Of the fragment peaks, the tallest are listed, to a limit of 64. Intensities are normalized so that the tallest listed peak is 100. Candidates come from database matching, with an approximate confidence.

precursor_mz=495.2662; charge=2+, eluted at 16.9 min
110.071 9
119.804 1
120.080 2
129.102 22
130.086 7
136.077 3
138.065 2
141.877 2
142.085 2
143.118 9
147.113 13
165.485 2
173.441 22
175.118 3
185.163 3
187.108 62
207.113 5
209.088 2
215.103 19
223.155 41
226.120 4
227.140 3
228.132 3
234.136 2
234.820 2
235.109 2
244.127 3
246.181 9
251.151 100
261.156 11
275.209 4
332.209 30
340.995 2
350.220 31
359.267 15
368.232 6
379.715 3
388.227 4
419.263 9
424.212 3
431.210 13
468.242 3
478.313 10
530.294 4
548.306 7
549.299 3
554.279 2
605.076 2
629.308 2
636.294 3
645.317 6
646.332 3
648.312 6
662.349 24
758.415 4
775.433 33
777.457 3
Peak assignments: 147.113 is y1, 275.209 is y2, 419.263 is y4, 548.306 is y5, 662.349 is y6, 775.433 is y7, 215.103 is b2, 129.102 is y1-H2O, 130.086 is y1-NH3, 530.294 is y5-H2O, 645.317 is y6-NH3, 187.108 is a2
Best hit: DVLNEGSKK, probability 99%
PTMs: none; Molecular formula: C41H72N12O16; Error: -1.1 ppm; Matched intensity: 35%; Bond coverage: 6 of 8; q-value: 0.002; Organism: Fusobacterium nucleatum; Stretches of unproven order: D1-V2, G6-S7

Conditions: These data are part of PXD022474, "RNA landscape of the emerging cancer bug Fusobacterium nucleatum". Sample from Fusobacterium nucleatum subsp. nucleatum ATCC 23726. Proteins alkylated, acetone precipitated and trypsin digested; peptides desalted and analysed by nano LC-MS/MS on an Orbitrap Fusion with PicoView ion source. Sample conditions: strain: ATCC 23726. Proteins were proteolysed with trypsin. Instrument used: Orbitrap Fusion. Fragmentation used: HCD.